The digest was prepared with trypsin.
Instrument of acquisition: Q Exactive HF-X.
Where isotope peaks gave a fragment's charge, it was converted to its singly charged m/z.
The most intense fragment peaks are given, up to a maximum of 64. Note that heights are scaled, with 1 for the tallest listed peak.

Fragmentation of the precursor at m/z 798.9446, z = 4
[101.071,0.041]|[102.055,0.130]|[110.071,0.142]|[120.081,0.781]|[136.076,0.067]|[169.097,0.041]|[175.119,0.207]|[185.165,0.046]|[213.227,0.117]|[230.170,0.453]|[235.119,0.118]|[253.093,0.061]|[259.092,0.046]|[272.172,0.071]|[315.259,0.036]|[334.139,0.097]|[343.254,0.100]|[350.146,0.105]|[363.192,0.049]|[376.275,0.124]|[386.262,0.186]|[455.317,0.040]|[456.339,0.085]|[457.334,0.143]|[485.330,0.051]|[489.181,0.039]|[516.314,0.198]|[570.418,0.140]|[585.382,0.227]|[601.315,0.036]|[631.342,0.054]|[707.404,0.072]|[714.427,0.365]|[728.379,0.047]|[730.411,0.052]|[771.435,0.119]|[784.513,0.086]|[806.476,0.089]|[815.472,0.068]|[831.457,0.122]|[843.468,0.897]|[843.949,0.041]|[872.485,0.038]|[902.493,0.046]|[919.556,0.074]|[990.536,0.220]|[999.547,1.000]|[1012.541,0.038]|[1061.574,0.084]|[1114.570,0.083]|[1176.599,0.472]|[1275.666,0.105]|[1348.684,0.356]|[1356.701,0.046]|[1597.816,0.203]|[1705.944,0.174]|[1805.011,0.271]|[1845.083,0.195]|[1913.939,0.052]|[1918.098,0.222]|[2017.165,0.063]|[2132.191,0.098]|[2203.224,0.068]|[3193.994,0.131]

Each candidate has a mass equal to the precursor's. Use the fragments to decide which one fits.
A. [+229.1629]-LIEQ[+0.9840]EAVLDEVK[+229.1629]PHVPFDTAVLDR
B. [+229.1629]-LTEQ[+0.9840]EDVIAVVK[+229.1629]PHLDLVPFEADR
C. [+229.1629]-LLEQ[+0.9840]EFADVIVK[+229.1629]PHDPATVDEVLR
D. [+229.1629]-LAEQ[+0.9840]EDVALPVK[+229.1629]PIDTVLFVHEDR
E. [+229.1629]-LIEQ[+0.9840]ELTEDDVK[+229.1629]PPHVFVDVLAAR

Pick C, [+229.1629]-LLEQ[+0.9840]EFADVIVK[+229.1629]PHDPATVDEVLR. Compare the matched b and y ions: 6 for A, 2 for B, 25 for C, 2 for D and 6 for E.

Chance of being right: 99%
Marked peaks:
y1: 175.12
y4: 516.31
y5: 631.34
y6: 730.41
y7: 831.46
y8: 902.49
y9: 999.55
y10: 1114.57
y12: 1348.68
y13: 1705.94
y14: 1805.01
y15: 1918.10
y16: 2017.17
y17: 2132.19
y18: 2203.22
b1: 343.25
b2: 456.34
b3: 585.38
b4: 714.43
b5: 843.47
b6: 990.54
b7: 1061.57
b8: 1176.60
b9: 1275.67
b12: 1845.08
a1: 315.26
a5: 815.47
internal PA: 169.10
internal PH: 235.12
internal HD: 253.09
internal EQ[+0.9840]: 259.09
internal FAD: 334.14
internal PHD: 350.15
internal K[+229.1629]P: 455.32
internal VK[+229.1629]: 457.33
internal IVK[+229.1629]: 570.42
internal K[+229.1629]PHD: 707.40
E immonium: 102.06
H immonium: 110.07
F immonium: 120.08
tag ion: 230.17